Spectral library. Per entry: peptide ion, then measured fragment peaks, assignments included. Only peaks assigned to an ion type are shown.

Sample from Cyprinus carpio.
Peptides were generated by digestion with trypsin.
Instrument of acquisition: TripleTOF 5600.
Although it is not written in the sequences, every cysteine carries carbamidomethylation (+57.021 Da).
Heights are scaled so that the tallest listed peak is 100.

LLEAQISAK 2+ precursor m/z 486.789
129.102 13 y1-18
130.085 4 y1-17
147.113 7 y1
199.181 36 a2
218.152 5 y2
227.173 19 b2
305.182 15 y3
356.213 5 b3
418.263 6 y4
529.295 7 y5-17
546.326 7 y5
617.362 26 y6
728.393 8 y7-18
746.404 100 y7
859.483 21 y8
Chance of being right: 0.99

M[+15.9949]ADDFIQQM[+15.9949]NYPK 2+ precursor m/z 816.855
155.084 11 b2-64
191.085 17 a2
219.078 16 b2
244.167 39 y2
334.110 11 b3
385.136 11 b4-64
449.143 16 b4
504.248 11 y4-17
521.262 16 y4
578.182 11 b5-18
668.304 45 y5
709.292 16 b6
732.368 16 y6-64
773.355 11 b7-64
779.346 16 y6-17
907.403 22 y7-17
924.419 100 y7
1037.514 55 y8
1184.583 11 y9
1299.625 16 y10
1414.608 28 y11
1421.672 11 y12-64
Chance of being right: 0.99

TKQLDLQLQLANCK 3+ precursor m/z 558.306
147.111 12 y1
307.145 44 y2
404.155 24 y3-17
492.224 100 y4
586.319 43 b5
605.311 76 y5
716.345 48 y6-17
733.371 40 y6
846.437 39 y7
940.556 12 b8
1050.594 9 b9-18
1068.604 12 b9
1202.620 8 y10
Chance of being right: 0.99

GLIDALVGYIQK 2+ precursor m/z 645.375
129.102 7 y1-18
143.118 15 a2
147.111 9 y1
171.112 11 b2
201.122 7 int ID-28
229.119 11 int ID
242.152 12 int IQ
275.172 16 y2
284.198 9 b3
300.154 22 int IDA
388.259 22 y3
399.224 13 b4
442.264 9 a5
470.258 25 b5
551.315 24 y4
565.331 5 b6-18
583.345 16 b6
591.302 7 y5-17
608.340 100 y5
707.411 64 y6
820.488 41 y7
891.539 40 y8
1006.554 96 y9
1015.571 4 b10
1119.634 24 y10
Chance of being right: 0.99